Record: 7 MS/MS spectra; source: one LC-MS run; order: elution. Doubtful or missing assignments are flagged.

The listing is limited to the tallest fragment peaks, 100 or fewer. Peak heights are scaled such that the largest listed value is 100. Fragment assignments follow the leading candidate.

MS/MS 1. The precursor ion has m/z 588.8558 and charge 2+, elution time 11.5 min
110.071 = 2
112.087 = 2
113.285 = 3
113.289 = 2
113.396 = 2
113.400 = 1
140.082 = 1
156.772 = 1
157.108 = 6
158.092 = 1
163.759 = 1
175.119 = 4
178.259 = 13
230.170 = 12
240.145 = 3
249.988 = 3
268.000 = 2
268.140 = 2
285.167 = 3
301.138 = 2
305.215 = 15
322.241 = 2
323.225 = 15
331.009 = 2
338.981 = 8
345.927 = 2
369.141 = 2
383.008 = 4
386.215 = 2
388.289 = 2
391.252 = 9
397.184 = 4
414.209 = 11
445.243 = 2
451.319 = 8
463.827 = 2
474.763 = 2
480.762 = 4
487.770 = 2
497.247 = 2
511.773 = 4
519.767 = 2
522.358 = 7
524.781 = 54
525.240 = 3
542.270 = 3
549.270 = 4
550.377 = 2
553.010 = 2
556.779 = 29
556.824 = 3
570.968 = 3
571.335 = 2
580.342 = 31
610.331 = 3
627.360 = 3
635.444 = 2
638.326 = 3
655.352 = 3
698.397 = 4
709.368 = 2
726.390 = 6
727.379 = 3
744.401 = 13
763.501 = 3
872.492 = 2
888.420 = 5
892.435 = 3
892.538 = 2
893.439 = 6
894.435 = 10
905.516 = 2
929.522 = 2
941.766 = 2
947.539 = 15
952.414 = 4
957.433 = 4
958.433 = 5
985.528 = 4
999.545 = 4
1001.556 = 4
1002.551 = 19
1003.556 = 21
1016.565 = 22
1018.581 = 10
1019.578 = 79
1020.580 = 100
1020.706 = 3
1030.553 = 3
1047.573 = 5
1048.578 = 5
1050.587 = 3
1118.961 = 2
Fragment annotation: 112.087 Imm-R-17 | 268.140 b2-17 | 285.167 b2 | 305.215 intact tag | 386.215 a3 | 397.184 b3-17 | 414.209 b3 | 451.319 y1 | 522.358 y2 | 525.240 b4-17 | 542.270 b4 | 580.342 p-17^2+ | 627.360 a5 | 635.444 y3 | 638.326 b5-17 | 655.352 b5 | 698.397 a6 | 709.368 b6-17 | 726.390 b6 | 763.501 y4 | 892.538 y5
Best candidate: RQEQIAK[+304.2071]
Match confidence: toss-up

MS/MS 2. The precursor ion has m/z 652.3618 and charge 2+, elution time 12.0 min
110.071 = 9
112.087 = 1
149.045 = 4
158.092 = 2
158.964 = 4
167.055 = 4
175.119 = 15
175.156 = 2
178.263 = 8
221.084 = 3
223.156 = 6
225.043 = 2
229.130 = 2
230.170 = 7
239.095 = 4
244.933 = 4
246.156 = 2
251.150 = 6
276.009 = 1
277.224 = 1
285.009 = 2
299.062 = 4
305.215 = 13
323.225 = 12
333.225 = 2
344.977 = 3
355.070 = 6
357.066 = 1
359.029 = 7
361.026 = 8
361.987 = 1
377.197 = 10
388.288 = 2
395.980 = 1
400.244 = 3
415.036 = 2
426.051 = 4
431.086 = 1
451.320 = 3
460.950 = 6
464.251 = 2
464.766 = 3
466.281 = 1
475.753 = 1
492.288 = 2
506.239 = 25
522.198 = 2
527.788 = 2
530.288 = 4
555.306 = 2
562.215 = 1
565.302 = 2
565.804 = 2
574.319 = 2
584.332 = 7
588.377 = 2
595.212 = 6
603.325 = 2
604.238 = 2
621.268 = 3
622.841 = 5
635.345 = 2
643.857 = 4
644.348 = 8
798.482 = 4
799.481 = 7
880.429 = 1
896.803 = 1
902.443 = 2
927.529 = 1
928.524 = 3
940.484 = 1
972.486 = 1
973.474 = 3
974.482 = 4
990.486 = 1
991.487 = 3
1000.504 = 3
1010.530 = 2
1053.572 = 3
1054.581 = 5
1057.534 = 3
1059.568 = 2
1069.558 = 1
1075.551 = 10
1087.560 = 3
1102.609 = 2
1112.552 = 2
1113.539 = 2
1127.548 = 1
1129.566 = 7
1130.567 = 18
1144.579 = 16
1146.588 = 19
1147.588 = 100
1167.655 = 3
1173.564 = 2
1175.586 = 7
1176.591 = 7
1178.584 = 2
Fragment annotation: 110.071 Imm-H | 112.087 Imm-R-17 | 158.092 y1-17 | 175.119 y1 | 223.156 a2 | 229.130 y2-17 | 246.156 y2 | 251.150 b2 | 305.215 intact tag | 377.197 y3 | 506.239 y4 | 565.302 b7^2+ | 565.804 b7^2+ isotope | 604.238 y5-17 | 621.268 y5 | 643.857 p-17^2+ | 798.482 b4 | 927.529 b5 | 1053.572 y6
Best candidate: HLK[+304.2071]DEMAR
Match confidence: near certain
Theoretical neutral mass: 1302.7039 Da
Matched intensity: 21%

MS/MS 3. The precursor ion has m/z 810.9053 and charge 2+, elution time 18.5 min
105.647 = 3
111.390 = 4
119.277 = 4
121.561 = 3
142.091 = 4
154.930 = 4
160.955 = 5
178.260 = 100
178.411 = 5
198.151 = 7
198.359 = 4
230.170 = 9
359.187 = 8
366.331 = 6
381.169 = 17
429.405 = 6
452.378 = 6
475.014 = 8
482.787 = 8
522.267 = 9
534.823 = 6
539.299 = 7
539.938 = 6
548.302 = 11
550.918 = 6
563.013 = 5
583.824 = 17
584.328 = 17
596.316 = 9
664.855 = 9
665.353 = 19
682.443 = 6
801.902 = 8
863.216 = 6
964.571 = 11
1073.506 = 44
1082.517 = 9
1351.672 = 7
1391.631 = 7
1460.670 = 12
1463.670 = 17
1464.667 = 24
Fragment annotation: 522.267 y5-17 | 539.299 y5 | 548.302 b3 | 596.316 y6 | 801.902 p-18^2+ | 1073.506 y11 | 1082.517 b9
Best candidate: [+304.2071]-GADGTSTMGPP[+15.9949]GPR
Match confidence: long shot

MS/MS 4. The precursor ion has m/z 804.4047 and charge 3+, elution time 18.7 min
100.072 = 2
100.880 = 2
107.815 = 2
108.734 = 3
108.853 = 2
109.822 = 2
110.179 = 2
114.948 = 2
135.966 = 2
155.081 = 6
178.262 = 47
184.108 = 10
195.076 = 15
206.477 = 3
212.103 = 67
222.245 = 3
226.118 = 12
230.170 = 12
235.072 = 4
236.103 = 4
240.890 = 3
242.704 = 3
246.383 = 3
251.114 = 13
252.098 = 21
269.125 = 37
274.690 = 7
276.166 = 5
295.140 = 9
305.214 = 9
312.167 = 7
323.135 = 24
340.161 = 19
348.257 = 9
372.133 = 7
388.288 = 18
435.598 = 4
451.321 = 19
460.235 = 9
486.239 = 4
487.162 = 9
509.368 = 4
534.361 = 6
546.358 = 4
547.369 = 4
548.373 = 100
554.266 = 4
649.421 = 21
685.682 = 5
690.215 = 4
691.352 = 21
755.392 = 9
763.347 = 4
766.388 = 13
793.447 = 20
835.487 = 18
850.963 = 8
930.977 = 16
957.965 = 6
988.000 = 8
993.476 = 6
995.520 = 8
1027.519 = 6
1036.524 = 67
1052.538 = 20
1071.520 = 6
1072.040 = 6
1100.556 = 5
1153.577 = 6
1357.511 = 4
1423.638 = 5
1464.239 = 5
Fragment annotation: 155.081 int. PG | 184.108 a2 | 195.076 b2-17 | 212.103 b2 | 226.118 int. PGA | 251.114 b3-18 | 252.098 b3-17 | 269.125 b3 | 274.690 y2^2+ | 305.214 intact tag | 312.167 a4 | 323.135 b4-17 | 340.161 b4 | 372.133 int. PNC[+57.0215] | 451.321 y1 | 487.162 int. PNC[+57.0215]D | 534.361 int. K[+304.2071]T | 548.373 y2 | 649.421 y3 | 766.388 y16^3+ | 793.447 y9^2+ | 835.487 y5 | 850.963 y10^2+ | 930.977 y11^2+ | 988.000 y12^2+ | 995.520 y6 | 1027.519 y13-18^2+ | 1036.524 y13^2+ | 1052.538 y7 | 1072.040 y14^2+ | 1100.556 y15^2+ | 1153.577 y8
Best candidate: NPGAPNC[+57.0215]DK[+304.2071]TGC[+57.0215]GETPK[+304.2071]
Match confidence: near certain
Theoretical neutral mass: 2410.1866 Da
Matched intensity: 71%

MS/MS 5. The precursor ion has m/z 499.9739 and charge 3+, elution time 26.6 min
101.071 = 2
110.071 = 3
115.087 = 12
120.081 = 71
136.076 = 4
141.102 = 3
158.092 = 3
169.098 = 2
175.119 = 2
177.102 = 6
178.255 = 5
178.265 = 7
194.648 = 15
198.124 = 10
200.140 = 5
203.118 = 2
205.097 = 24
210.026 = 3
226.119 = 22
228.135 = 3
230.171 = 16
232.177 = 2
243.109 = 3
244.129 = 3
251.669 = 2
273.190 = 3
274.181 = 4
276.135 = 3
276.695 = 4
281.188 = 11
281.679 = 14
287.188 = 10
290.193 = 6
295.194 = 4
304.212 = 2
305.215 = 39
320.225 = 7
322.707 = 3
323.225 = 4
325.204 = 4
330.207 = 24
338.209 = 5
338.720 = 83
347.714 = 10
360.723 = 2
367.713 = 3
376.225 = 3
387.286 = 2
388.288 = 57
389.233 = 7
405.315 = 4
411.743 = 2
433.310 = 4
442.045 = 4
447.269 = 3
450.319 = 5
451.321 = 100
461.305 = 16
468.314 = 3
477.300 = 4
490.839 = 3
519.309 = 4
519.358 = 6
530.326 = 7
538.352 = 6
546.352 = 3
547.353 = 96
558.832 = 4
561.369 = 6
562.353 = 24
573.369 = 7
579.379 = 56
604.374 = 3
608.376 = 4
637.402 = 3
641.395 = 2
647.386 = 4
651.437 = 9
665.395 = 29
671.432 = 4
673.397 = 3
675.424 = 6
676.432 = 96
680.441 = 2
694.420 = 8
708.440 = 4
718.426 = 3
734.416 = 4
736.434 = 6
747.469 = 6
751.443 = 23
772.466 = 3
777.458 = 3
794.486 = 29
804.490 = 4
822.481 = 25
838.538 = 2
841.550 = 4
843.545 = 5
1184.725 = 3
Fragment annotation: 101.071 Imm-Q | 120.081 Imm-F | 141.102 int. AP-28 | 169.098 int. AP | 177.102 int. FG-28 | 198.124 int. PQ-28 | 205.097 int. FG | 226.119 int. PQ | 274.181 b2^2+ | 276.135 int. FGA | 281.679 y2-17^2+ | 290.193 y2^2+ | 305.215 intact tag | 330.207 y3-17^2+ | 338.720 y3^2+ | 347.714 b3^2+ | 367.713 b4-17^2+ | 376.225 b4^2+ | 411.743 b5^2+ | 433.310 y1-18 | 451.321 y1 | 519.358 a2 | 530.326 b2-17 | 547.353 b2 | 561.369 y2-18 | 562.353 y2-17 | 579.379 y2 | 637.402 int. K[+304.2071]FG | 676.432 y3 | 694.420 b3 | 708.440 int. K[+304.2071]FGA | 734.416 b4-17 | 747.469 y4 | 751.443 b4 | 794.486 a5 | 804.490 y5 | 822.481 b5
Best candidate: NK[+304.2071]FGAPQK[+304.2071]
Match confidence: near certain
Theoretical neutral mass: 1496.8960 Da
Matched intensity: 69%

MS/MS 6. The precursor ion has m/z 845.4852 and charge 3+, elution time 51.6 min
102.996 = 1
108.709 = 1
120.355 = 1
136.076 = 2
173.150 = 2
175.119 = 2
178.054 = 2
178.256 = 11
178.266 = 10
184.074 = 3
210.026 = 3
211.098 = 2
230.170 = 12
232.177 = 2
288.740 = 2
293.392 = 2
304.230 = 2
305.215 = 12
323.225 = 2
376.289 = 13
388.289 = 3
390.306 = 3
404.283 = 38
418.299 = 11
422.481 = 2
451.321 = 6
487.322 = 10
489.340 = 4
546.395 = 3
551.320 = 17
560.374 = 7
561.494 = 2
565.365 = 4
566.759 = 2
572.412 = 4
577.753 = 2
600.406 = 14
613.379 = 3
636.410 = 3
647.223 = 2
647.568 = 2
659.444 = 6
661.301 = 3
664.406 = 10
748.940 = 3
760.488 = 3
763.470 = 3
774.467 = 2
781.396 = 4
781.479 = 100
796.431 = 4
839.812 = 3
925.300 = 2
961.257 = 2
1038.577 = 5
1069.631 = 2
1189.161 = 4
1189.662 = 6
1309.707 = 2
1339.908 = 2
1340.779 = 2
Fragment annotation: 136.076 Imm-Y | 305.215 intact tag | 390.306 a1 | 418.299 b1 | 451.321 y1 | 489.340 b2 | 560.374 b3 | 565.365 y2 | 613.379 y5^2+ | 659.444 b4 | 748.940 y8^2+ | 760.488 b5 | 839.812 p-17^3+ | 1038.577 b7 | 1309.707 b10 | 1340.779 y6
Best candidate: [+304.2071]-LAAVTYN[+0.9840]GVDNNK[+304.2071]NK[+304.2071]
Match confidence: very likely
Theoretical neutral mass: 2533.4322 Da
Matched intensity: 19%

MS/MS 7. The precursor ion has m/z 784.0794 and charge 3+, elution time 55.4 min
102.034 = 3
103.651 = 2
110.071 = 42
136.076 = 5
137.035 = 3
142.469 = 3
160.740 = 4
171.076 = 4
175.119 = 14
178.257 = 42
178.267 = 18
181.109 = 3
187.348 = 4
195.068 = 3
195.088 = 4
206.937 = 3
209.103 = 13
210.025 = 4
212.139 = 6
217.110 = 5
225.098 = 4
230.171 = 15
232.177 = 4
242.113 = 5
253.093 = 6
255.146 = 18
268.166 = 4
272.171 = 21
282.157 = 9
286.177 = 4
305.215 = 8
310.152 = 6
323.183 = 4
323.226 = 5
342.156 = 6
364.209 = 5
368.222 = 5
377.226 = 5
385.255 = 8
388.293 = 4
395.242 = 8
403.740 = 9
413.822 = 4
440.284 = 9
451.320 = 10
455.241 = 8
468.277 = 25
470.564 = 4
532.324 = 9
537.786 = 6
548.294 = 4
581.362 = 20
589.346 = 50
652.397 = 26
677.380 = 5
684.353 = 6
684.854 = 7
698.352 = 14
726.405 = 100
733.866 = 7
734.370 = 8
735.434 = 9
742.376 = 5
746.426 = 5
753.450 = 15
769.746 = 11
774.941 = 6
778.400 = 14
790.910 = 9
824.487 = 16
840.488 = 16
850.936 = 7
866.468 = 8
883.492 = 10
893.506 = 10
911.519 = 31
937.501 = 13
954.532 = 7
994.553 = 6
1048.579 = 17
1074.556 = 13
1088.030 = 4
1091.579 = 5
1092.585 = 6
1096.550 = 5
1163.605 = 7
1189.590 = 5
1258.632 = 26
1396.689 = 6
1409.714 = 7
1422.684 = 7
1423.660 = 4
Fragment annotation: 110.071 Imm-H | 136.076 Imm-Y | 175.119 y1 | 181.109 int. HA-28 | 195.088 int. HG | 209.103 int. HA | 225.098 int. DH-28 | 253.093 int. DH | 255.146 y2-17 | 268.166 int. LAT-18 | 272.171 y2 | 286.177 int. LAT | 305.215 intact tag | 342.156 int. HGF | 385.255 y3 | 440.284 a1 | 455.241 int. HGFL | 468.277 b1 | 532.324 y4 | 581.362 b2 | 589.346 y5 | 652.397 b3 | 698.352 b10^2+ | 726.405 y6 | 733.866 b11^2+ | 734.370 b11^2+ isotope | 735.434 b4-18 | 753.450 b4 | 824.487 b5 | 893.506 b6-18 | 911.519 b6 | 994.553 b7-18 | 1258.632 b9
Best candidate: [+304.2071]-YLATASTMDHARHGFLPR via the M+2 peak
Match confidence: very likely
Theoretical neutral mass: 2347.2180 Da
Matched intensity: 56%

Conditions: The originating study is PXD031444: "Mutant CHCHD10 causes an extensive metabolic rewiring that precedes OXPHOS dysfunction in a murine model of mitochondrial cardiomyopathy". Organism(s): Mus musculus. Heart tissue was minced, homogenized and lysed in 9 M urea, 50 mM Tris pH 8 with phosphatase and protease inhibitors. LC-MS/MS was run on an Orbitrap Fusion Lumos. Sample conditions: material: heart. The protease here was trypsin. Recorded with HCD fragmentation (instrument: Orbitrap Fusion Lumos).